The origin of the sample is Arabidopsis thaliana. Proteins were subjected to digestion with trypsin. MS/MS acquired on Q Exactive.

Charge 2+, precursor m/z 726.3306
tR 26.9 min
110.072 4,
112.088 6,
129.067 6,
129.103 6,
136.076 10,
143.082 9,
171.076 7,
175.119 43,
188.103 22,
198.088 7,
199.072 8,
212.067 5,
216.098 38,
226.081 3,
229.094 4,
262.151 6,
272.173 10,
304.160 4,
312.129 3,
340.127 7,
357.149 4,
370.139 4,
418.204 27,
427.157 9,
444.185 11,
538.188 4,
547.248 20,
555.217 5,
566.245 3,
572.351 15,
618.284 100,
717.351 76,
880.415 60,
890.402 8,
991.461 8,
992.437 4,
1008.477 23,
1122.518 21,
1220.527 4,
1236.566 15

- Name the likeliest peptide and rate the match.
  NTNNQYVAENER (confidence 99%)

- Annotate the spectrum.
  175.12 = y1 +R; 304.16 = y2 +E; 418.20 = y3 +N; 547.25 = y4 +E; 618.28 = y5 +A; 717.35 = y6 +V; 880.42 = y7 +Y; 1008.48 = y8 +Q; 1122.52 = y9 +N; 1236.57 = y10 +N; 216.10 = b2 +NT; 444.19 = b4 +NN; 198.09 = b2-18; 199.07 = b2-17; 312.13 = b3-18; 427.16 = b4-17; 555.22 = b5-17; 188.10 = a2; 229.09 = int NN; 357.15 = int NNQ; 112.09 = imm. R-17; 136.08 = imm. Y

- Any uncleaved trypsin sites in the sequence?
  Zero missed sites.

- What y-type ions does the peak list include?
  y1, y2, y3, y4, y5, y6, y7, y8, y9 and y10.